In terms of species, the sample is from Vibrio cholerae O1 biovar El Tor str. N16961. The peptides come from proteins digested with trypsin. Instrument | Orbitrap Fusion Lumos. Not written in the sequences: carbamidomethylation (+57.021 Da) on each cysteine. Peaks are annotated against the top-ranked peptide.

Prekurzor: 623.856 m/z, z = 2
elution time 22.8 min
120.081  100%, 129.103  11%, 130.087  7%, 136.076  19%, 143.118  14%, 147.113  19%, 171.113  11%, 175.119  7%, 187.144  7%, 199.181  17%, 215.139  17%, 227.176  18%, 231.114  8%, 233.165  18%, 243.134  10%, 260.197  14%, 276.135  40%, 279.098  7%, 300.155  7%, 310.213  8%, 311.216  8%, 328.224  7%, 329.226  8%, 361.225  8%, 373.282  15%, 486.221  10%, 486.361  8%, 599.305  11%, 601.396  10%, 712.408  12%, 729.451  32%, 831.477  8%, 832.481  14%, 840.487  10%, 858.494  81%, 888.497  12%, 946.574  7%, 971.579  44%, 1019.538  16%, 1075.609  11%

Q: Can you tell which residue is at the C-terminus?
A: It is lysine (K).

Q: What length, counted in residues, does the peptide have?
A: 11 residues.

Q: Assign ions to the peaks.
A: 120.08 imm. F, 129.10 y1-H2O, 130.09 y1-NH3, 147.11 y1, 199.18 int. IL-CO, 215.14 int. LE-CO, 227.18 int. IL, 243.13 int. LE, 260.20 y2, 276.14 b3, 373.28 y3, 486.22 int. LEQD, 486.36 y4, 601.40 y5, 729.45 y6, 840.49 y7-H2O, 858.49 y7, 971.58 y8

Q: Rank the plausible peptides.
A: AGFLEQDILLK
Assignment confidence: very high, 99%
Not ruled out: none